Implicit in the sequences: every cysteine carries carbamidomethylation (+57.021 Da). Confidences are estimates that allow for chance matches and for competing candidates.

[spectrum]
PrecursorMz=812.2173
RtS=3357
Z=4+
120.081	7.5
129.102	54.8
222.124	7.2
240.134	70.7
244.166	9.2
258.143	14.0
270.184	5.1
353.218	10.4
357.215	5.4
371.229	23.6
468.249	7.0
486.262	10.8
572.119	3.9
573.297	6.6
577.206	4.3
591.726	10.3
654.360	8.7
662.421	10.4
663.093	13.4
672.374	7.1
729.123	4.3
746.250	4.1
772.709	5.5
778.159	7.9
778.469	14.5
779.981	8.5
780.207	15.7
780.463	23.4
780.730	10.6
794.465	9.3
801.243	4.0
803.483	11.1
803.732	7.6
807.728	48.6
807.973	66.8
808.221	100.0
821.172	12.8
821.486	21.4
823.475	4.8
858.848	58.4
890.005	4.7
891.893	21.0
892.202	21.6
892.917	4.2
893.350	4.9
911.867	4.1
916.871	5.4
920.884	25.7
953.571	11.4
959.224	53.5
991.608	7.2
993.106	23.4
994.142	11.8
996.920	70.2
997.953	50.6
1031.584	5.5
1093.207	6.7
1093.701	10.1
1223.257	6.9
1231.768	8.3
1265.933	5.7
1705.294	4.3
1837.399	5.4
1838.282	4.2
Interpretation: EKLDSVIEFSIPDSLLIRRITGRLIHPK (confidence 90%)
Formula: C147H249N41O41 | Monoisotopic mass: 3244.8660 Da | Precursor error: -8.0 ppm | Species: Homo sapiens | Observed mass: 3244.840 Da
Peak identities: 808.22 (precursor-NH3 4+ isotope) | 240.13 (b2-H2O) | 996.92 (y26 3+) | 807.97 (precursor-NH3 4+) | 858.85 (y22 3+) | 129.10 (y1-H2O) | 959.22 (y25 3+) | 807.73 (precursor-H2O 4+) | 920.88 (y24 3+) | 371.23 (b3) | 993.11 (y17 2+) | 258.14 (b2) | 803.48 (y7-NH3) | 486.26 (b4) | 662.42 (y17 3+) | 353.22 (b3-H2O) | 591.73 (y15 3+) | 244.17 (y2) | 120.08 (immonium F) | 468.25 (b4-H2O) | 573.30 (b5) | 357.22 (internal KLD) | 729.12 (y19 3+)

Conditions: organism=Homo sapiens. Digest: trypsin. The spectra were recorded with HCD fragmentation.